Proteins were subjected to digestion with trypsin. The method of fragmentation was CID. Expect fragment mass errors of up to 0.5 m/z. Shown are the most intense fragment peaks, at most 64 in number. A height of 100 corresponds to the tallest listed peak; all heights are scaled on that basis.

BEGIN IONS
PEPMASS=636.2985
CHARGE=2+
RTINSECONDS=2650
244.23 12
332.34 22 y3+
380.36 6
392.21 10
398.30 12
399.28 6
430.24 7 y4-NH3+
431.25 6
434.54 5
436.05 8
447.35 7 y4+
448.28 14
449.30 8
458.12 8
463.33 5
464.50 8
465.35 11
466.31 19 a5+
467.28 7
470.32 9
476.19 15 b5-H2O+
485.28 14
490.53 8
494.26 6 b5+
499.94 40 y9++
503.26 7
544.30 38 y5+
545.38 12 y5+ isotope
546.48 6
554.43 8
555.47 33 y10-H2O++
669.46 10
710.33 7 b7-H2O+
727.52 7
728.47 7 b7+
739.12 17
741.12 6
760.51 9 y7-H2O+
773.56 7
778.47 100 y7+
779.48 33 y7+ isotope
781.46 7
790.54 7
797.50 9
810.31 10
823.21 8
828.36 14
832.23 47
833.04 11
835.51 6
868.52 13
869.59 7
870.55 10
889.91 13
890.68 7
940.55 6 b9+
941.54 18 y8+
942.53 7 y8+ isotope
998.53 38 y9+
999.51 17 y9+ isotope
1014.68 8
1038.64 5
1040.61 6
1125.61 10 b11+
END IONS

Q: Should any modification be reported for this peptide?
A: No modification to report.

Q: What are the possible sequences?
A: SGEGYFSPDGKK
Estimated confidence: near certain, 99%
Next best: -